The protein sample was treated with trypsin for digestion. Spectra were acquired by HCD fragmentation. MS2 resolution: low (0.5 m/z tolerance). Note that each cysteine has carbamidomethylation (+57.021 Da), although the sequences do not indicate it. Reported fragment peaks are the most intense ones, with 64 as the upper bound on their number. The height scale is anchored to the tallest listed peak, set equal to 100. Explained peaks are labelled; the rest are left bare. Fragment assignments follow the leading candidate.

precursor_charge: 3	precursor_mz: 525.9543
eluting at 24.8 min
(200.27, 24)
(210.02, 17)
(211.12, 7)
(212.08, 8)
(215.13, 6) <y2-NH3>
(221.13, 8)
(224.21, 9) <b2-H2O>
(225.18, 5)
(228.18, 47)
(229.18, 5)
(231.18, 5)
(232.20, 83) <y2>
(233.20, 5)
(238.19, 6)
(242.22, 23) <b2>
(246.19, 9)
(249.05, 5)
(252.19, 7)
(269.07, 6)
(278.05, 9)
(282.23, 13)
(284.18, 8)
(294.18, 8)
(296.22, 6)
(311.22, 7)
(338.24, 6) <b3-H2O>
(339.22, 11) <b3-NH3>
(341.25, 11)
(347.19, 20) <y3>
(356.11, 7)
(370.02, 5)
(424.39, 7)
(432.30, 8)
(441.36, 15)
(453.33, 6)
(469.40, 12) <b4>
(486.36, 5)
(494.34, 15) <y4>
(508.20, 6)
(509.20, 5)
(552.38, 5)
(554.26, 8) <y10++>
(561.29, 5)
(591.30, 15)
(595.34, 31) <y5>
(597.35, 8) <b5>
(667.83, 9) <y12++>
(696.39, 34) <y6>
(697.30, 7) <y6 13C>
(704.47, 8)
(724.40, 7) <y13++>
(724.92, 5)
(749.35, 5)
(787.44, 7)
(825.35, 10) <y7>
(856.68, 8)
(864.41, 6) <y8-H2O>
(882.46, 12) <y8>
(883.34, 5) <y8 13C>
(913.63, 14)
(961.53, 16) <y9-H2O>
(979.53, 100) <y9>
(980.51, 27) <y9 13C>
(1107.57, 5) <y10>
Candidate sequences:
1. KLNIKPGQ[Deamidated]TTFDGR, probability 98%
Chemical formula: C69H114N20O22; Monoisotopic mass: 1574.8417 Da; Precursor error: -0.4 ppm; Cleavages seen: 11 of 13; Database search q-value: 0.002; Neutral mass: 1574.841 Da; Stretches of unproven order: N3-I4, G13-R14